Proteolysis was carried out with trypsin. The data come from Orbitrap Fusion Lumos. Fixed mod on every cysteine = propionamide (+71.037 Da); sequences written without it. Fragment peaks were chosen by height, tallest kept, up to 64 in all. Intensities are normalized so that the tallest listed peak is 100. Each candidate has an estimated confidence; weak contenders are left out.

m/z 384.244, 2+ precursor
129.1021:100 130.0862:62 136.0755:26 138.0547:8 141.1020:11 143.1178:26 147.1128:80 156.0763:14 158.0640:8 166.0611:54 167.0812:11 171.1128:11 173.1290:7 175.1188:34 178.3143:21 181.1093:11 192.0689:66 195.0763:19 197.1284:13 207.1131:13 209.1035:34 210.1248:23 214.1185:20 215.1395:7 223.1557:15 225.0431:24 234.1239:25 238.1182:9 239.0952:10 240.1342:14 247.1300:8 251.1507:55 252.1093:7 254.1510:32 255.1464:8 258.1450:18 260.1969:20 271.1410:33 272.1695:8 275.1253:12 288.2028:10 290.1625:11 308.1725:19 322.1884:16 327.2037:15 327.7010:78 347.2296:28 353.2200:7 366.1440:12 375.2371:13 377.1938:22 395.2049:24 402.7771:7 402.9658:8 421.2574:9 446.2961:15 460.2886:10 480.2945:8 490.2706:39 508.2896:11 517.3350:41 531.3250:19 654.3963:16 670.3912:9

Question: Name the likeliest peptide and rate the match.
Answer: IHAVSIK
P(correct): 99%

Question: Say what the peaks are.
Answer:
y1-H2O 129.1021
y1 147.1128
y6++ 327.7010
y1-NH3 130.0862
b2 251.1507
y5 517.3350
y3 347.2296
internal-HAVS 395.2049
y2 260.1969
internal-HAV 308.1725
internal-AVS 258.1450
y6 654.3963
b3 322.1884
y4 446.2961
a2 223.1557
internal-AVS-H2O 240.1342
precursor-H2O++ 375.2371
b5 508.2896
b4 421.2574
a5 480.2945
y4-NH3++ 215.1395

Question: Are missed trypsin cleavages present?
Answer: No missed sites.

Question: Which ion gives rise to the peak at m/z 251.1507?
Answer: m/z 251.1507 is b2: the first 2 residues (IH), charge 1+.

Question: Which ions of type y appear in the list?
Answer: y1, y2, y3, y4, y5 and y6.

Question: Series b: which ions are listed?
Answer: b2, b3, b4 and b5.